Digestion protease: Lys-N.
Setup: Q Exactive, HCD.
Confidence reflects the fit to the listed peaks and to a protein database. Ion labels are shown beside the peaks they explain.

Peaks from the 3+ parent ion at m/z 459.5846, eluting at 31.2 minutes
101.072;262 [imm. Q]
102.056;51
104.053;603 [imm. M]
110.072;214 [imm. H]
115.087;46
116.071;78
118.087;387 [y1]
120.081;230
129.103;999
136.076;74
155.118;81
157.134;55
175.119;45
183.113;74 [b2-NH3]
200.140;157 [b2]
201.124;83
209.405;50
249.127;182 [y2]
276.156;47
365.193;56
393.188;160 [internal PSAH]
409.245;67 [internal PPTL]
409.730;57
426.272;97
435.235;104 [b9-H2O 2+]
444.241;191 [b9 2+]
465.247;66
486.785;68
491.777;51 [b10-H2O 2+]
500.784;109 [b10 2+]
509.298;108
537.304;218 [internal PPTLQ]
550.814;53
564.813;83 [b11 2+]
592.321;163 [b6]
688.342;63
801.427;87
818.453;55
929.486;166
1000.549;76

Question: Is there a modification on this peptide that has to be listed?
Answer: No, there is none to report.

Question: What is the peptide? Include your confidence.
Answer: KAPSAHPPTLQMV (prob. 99%)

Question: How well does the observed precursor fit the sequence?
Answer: Theory gives m/z 459.5833; the error is then +2.7 ppm.

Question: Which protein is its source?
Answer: H15 domain-containing protein (BOX15_Mlig032874g1, A0A267F8I0), residues 43 to 55 (shared; other genes: 2).